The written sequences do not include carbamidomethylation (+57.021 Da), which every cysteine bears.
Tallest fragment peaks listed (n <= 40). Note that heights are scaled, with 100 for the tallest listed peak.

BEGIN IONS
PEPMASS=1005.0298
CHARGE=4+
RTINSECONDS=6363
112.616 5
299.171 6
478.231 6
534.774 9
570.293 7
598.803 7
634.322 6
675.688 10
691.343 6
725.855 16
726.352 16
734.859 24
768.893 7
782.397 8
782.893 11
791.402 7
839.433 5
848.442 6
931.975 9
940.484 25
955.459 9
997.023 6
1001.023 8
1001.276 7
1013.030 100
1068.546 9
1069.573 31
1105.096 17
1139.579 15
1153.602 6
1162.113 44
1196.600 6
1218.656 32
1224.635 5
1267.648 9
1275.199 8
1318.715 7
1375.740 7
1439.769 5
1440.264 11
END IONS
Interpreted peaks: y17²⁺ at 1013.030, y17³⁺ at 675.688, y18²⁺ +L at 1069.573, y19²⁺ +A at 1105.096, y20²⁺ +N at 1162.113, y21²⁺ +L at 1218.656, y22²⁺ +L at 1275.199, y23²⁺ +S at 1318.715, y24²⁺ +N at 1375.740, y26²⁺ +GA at 1439.769, b9 at 955.459, b9²⁺ at 478.231, b10 +L at 1068.546, b10²⁺ at 534.774, b11 +A at 1139.579, b11²⁺ at 570.293, b12 +G at 1196.600, b12²⁺ at 598.803, b13 +A at 1267.648, b13²⁺ at 634.322, b14²⁺ +N at 691.343, b15²⁺ +S at 734.859, b16²⁺ +L at 791.402, b19²⁺ +LNA at 940.484, b20²⁺ +L at 997.023, y20-NH3²⁺ at 1153.602, b15-H2O²⁺ at 725.855, b15-NH3²⁺ at 726.352, b16-H2O²⁺ at 782.397, b16-NH3²⁺ at 782.893, b17-NH3²⁺ at 839.433, b19-NH3²⁺ at 931.975, int(NLA) at 299.171, y26²⁺ M+1 at 1440.264
Candidate: TNDRPSIGNLAGANSLLNALPEEVIQHTFNLKSQQAR
How sure: 90%
Molecular formula: C172H282N54O57
Mass error: +1.8 ppm
Intensity explained: 93%
Cleavages seen: 12 of 36
Measured neutral mass: 4016.090 Da
Order not fixed by the main ion series: T1-N9, P21-R37

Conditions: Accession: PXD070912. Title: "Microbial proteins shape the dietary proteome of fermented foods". Recorded for this sample: material: tempeh; extract: SDS lysate, S-Trap tryptic peptides. Cleaved with trypsin. Setup: Orbitrap Exploris 480, HCD.